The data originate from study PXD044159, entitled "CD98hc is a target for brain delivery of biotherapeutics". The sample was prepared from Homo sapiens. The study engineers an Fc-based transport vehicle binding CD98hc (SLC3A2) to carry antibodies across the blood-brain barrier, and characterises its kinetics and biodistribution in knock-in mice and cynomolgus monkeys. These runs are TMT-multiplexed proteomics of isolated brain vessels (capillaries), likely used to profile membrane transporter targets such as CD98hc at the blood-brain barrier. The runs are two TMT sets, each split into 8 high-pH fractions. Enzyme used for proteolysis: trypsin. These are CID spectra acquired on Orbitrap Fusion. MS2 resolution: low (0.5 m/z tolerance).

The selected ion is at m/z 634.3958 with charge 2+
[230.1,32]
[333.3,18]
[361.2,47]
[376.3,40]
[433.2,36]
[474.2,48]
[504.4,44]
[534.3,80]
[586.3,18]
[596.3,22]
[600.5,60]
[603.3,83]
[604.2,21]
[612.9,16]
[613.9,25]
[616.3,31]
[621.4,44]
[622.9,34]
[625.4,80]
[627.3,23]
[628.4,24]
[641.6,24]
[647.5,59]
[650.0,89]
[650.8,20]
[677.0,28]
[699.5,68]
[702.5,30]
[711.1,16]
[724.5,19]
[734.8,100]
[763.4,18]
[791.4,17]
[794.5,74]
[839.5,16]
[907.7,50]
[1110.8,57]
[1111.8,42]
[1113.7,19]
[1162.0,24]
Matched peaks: a1 at 333.3 | b1 at 361.2 | y1 at 376.3 | b2 at 474.2 | y3 at 534.3 | b3-H2O at 603.3 | b3-H2O isotope at 604.2 | b3 at 621.4 | precursor-H2O++ at 625.4 | y4 at 647.5 | a5 at 763.4 | b5 at 791.4 | y5 at 794.5 | y6 at 907.7
Suggested sequence: (+229.16)-MLFLGTK(+229.16) - 0.99
Modified residues: a TMT 6/10/11-plex tag on the N-terminus and a TMT 6/10/11-plex tag on K7
Formula: C54[13C]8H104N10[15N]2O13S
Monoisotopic mass: 1266.7776 Da
Intensity explained: 43%
Species: Homo sapiens
Order not shown by the fragments: none